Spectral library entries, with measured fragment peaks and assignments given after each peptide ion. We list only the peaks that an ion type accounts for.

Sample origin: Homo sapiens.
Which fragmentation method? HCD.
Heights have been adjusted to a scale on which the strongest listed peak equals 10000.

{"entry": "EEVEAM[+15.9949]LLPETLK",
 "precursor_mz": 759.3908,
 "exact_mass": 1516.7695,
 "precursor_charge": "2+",
 "peak_mz": [129.103, 130.087, 147.113, 201.124, 229.118, 231.098, 241.082, 259.091, 300.156, 330.111, 332.165, 340.151, 348.122, 358.161, 361.244, 469.190, 487.203, 540.223, 569.327, 587.340, 687.268, 700.426, 813.506, 896.540, 960.547, 967.584, 1031.582, 1160.616],
 "ab": [712, 430, 911, 3528, 1801, 2115, 926, 4290, 521, 536, 369, 1649, 583, 1609, 899, 843, 693, 459, 577, 10000, 856, 3237, 2998, 1488, 2620, 1572, 3079, 2661],
 "assignment": ["y(1)-H2O", "y(1)-NH3", "y(1)", "internal EV-CO", "internal EV", "a(2)", "b(2)-H2O", "b(2)", "internal VEA", "internal EAM[+15.9949]-H2O", "internal AM[+15.9949]L", "b(3)-H2O", "internal EAM[+15.9949]", "b(3)", "y(3)", "b(4)-H2O", "b(4)", "b(5)-H2O", "y(5)-H2O", "y(5)", "b(6)-H2O", "y(6)", "y(7)", "y(8)-CH4SO", "y(8)", "y(9)-CH4SO", "y(9)", "y(10)"]}
Estimated confidence: 99%

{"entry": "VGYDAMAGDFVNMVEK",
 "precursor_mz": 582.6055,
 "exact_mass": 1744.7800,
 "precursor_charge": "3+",
 "peak_mz": [102.056, 104.054, 120.081, 129.067, 129.103, 130.066, 130.087, 136.076, 147.113, 187.072, 244.094, 246.092, 258.146, 276.157, 345.159, 375.225, 407.155, 474.203, 506.226, 620.313, 637.269, 719.375, 866.440, 880.354, 1038.486, 1109.522],
 "ab": [1166, 1855, 10000, 465, 2246, 478, 1896, 2365, 3374, 483, 1188, 657, 1422, 632, 1322, 1438, 651, 501, 583, 4883, 461, 3079, 1276, 1095, 1400, 1287],
 "assignment": ["E immonium", "M immonium", "F immonium", "internal AG", "a(2)", "y(2)-NH3++", "y(1)-NH3", "Y immonium", "y(1)", "internal DA", "internal AGD", "internal NM", "y(2)-H2O", "y(2)", "internal VNM", "y(3)", "internal GYDA", "internal NMVE", "b(5)", "y(5)", "b(6)", "y(6)", "y(7)", "b(9)", "y(9)", "y(10)"]}
Estimated confidence: 99%

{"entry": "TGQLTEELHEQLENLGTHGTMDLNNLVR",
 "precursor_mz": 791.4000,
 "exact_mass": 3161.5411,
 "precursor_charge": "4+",
 "peak_mz": [110.073, 131.083, 159.078, 175.120, 186.089, 287.138, 635.326, 728.448, 741.351, 827.925, 845.093, 888.104, 921.798, 947.478, 948.990, 959.495, 974.518, 1077.550, 1078.049, 1132.582, 1146.073],
 "ab": [839, 787, 3542, 899, 796, 7593, 2092, 2019, 3117, 1416, 1377, 3063, 10000, 747, 1609, 8188, 832, 761, 1923, 2705, 1685],
 "assignment": ["H immonium", "a(2)", "b(2)", "y(1)", "internal GQ", "b(3)", "y(11)++", "y(6)", "b(7)-H2O", "y(15)++", "y(22)+++", "y(23)+++", "y(24)+++", "b(17)++", "y(17)++", "y(25)+++", "y(8)", "y(19)++", "y(19)++ M+1", "y(10)", "y(20)++"]}
Estimated confidence: 99%